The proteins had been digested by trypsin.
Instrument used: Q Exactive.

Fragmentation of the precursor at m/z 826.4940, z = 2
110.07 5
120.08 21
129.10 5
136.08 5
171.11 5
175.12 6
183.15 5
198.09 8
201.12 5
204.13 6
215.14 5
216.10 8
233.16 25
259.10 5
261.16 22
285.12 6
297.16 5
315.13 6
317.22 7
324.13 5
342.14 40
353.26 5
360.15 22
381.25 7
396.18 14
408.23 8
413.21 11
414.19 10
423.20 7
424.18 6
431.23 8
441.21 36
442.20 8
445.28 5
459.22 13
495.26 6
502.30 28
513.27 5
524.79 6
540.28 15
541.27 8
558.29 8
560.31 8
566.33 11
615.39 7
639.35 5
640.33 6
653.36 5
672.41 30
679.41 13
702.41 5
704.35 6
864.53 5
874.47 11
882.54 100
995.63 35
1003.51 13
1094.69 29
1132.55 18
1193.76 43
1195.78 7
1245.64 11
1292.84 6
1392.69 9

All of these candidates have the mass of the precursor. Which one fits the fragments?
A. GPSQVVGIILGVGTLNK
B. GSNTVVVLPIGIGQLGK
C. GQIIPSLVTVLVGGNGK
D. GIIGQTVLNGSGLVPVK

Candidate B.

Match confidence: very strong, 99%
Ions assigned: {"129.10": "y1-H2O", "171.11": "IG internal", "198.09": "NT-H2O internal", "201.12": "TV internal", "204.13": "y2", "216.10": "NT internal", "259.10": "b3", "317.22": "y3", "342.14": "b4-H2O", "360.15": "b4", "381.25": "LPIG internal", "431.23": "a5", "441.21": "b5-H2O", "445.28": "y4", "459.22": "b5", "502.30": "y5", "540.28": "b6-H2O", "558.29": "b6", "566.33": "PIGIGQ internal", "615.39": "y6", "639.35": "b7-H2O", "640.33": "b7-NH3", "672.41": "y7", "882.54": "y9", "995.63": "y10", "1094.69": "y11", "1193.76": "y12", "1292.84": "y13"}
Likely interfering peptide: FIFLEEGDVVEVTR (2+), giving y1 175.12, b2 261.16, b3 408.23, y6 702.41, y8 874.47, y9 1003.51, y10 1132.55, y11 1245.64, y12 1392.69